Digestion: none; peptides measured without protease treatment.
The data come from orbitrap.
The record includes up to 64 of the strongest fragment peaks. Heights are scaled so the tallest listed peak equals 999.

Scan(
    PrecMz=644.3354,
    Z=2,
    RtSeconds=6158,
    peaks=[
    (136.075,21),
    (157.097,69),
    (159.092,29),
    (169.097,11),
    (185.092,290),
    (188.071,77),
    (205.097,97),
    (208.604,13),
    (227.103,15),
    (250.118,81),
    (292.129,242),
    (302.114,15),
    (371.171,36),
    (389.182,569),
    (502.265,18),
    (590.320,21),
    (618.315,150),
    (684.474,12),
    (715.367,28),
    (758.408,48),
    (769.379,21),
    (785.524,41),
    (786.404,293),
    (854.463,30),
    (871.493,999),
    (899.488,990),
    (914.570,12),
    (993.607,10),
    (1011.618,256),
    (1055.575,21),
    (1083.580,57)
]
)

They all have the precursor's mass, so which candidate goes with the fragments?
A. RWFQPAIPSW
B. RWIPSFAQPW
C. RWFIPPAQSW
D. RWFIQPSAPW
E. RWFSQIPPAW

Selected: A, RWFQPAIPSW.

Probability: 99%
Fragment ions: 205.10 = y1 | 292.13 = y2 | 389.18 = y3 | 502.27 = y4 | 618.32 = b4 | 715.37 = b5 | 786.40 = b6 | 899.49 = b7 | 1083.58 = b9 | 371.17 = y3-18 | 769.38 = b6-17 | 590.32 = a4 | 758.41 = a6 | 871.49 = a7 | 1055.58 = a9 | 157.10 = int PS-28 | 169.10 = int PA | 185.09 = int PS | 159.09 = immonium W
Likely interfering peptide: NYPETLGRLLI (2+, m/z 644.87): 684.47 = y6 | 785.52 = y7 | 914.57 = y8 | 1011.62 = y9